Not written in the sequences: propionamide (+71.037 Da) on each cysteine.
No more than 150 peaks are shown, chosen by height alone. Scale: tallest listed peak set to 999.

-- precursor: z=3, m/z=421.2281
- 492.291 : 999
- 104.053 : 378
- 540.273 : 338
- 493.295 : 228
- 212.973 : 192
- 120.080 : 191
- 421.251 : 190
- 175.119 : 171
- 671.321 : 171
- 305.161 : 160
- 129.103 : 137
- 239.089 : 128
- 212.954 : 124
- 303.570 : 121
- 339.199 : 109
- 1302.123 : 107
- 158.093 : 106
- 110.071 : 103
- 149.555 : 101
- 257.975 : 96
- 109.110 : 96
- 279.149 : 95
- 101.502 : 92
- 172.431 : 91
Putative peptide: SPQLNMVGLFR
Confidence: 90%
Not ruled out: none
Modified residues: none
Error: -1.9 ppm
Bond coverage: 4 of 10
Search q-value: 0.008
Source protein: Mitochondrial adenyl nucleotide antiporter SLC25A24 (SLC25A24, A5PJZ1)
Position in protein: 422-432
Measured neutral mass: 1260.662 Da
Order not shown by the fragments: S1-N5, G8-F10
Peak assignments: y1 at 175.119, y4 at 492.291, b5 at 540.273, b6 at 671.321, y1-NH3 at 158.093, y2-NH3 at 305.161, M immonium at 104.053, F immonium at 120.080, y4 isotope at 493.295

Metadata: Sample from Bos taurus. Experimental condition: strain: German Holstein; material: kidney cortex and medulla; medium: total mixed ration, 15% crude protein. Protein cleavage by trypsin. Acquisition was done on Q Exactive HF.